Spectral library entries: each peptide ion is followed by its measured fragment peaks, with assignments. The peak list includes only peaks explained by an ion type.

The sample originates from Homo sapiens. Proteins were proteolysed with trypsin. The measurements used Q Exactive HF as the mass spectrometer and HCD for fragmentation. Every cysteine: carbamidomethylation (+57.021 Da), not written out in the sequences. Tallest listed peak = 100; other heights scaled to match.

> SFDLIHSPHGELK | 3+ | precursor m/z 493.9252
102.055;3 immonium E
110.071;42 immonium H
120.081;38 immonium F
129.102;27 y1-H2O
130.086;11 y1-NH3
147.113;19 y1
195.088;6 int(HG)
201.123;40 int(DL-CO)
207.113;100 a2
223.155;3 int(IH-CO)
225.098;7 int(HS)
229.118;12 int(DL)
235.106;10 b2
251.150;7 int(IH)
260.197;10 y2
263.102;5 int(FD)
338.182;3 int(IHS)
350.134;10 b3
443.730;9 y8-H2O++
452.735;12 y8++
479.262;4 int(DLIH)
509.275;3 y9++
534.267;3 int(PHGEL)
566.298;5 y5-NH3
583.319;6 y5
614.325;4 y11-H2O++
623.327;7 y11++
680.371;17 y6
767.403;15 y7
886.448;3 y8-H2O
904.462;10 y8
Confidence in the match: very high

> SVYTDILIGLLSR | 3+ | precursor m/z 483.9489
136.076;40 immonium Y
143.118;10 int(IG-CO)
158.092;5 y1-NH3
159.113;73 a2
171.112;8 int(IG)
173.129;4 int(LS-CO)
175.119;25 y1
187.108;17 b2
199.181;9 int(IL-CO)
201.123;10 int(LS)
217.082;4 int(TD)
227.176;8 int(IL)
229.119;4 int(DI)
245.124;9 y2-NH3
247.107;5 int(YT-H2O)
262.151;13 y2
265.118;5 int(YT)
284.199;6 int(LIG)
330.166;6 int(TDI)
350.170;5 b3
358.210;5 y3-NH3
362.134;11 int(YTD-H2O)
375.235;22 y3
380.145;23 int(YTD)
488.320;12 y4
493.229;5 int(YTDI)
545.340;100 y5
548.234;9 b5-H2O
566.245;9 b5
658.425;42 y6
661.318;8 b6-H2O
679.329;5 b6
771.508;13 y7
999.621;6 y9
Confidence in the match: very high